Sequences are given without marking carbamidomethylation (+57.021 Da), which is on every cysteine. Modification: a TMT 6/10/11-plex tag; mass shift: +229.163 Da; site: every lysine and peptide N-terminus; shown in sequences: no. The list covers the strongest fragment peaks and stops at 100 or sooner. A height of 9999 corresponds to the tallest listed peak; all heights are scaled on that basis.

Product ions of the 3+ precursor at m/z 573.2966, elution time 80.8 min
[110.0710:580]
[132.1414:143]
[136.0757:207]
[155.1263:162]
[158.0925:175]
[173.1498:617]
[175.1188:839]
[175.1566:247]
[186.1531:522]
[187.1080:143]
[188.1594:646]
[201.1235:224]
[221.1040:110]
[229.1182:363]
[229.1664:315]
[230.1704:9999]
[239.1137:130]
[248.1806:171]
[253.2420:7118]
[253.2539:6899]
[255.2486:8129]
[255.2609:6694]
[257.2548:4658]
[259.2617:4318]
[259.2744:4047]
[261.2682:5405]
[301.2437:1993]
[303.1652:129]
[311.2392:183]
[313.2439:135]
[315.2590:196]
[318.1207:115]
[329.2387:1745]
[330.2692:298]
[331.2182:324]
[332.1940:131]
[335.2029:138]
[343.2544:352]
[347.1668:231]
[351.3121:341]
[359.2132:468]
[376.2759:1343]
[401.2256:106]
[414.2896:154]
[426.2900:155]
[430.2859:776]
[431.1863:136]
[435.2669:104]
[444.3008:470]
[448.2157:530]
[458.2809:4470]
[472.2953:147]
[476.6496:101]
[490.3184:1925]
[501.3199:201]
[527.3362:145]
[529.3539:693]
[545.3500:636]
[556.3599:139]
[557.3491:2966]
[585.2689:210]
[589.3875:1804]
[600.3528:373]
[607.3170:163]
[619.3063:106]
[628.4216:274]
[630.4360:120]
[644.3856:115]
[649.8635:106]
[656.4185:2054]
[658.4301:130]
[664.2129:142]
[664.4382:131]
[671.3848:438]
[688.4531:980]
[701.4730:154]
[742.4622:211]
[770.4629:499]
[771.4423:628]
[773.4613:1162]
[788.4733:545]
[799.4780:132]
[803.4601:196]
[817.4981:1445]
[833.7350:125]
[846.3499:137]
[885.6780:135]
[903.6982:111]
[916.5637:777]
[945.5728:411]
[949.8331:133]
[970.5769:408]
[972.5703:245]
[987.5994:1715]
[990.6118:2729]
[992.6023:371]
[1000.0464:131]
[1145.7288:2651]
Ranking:
- ITTLDVNM[+15.9949]HTGDR (confidence 90%)
Modified residues: oxidation on M8; Molecular formula: C68[13C]4H121N20[15N]O25S; Theoretical neutral mass: 1716.8668 Da; Precursor mass error: +0.7 ppm; Matched intensity: 15%; Bonds covered: 10 of 12; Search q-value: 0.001; Order not fixed by the main ion series: N7-M8, G11-D12
Labelled peaks: 110.0710 [immonium H], 158.0925 [y1-NH3], 175.1188 [y1], 230.1704 [tag ion], 315.2590 [a1], 343.2544 [b1], 347.1668 [y3], 426.2900 [b2-H2O], 431.1863 [y4-NH3], 444.3008 [b2], 448.2157 [y4], 527.3362 [b3-H2O], 545.3500 [b3], 585.2689 [y5], 630.4360 [a4], 658.4301 [b4], 773.4613 [b5], 846.3499 [y7]

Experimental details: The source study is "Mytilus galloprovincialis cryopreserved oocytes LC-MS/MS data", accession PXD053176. The specimen is from Mytilus galloprovincialis. Sample details: material: oocytes; multiplexed conditions: seawater control, DMSO 1.5 M, ethylene glycol 1.5 M, each cryoprotectant with flash freezing or monitored slow freezing; fraction: 4. Proteins were proteolysed with trypsin. Spectra from LTQ Orbitrap Elite.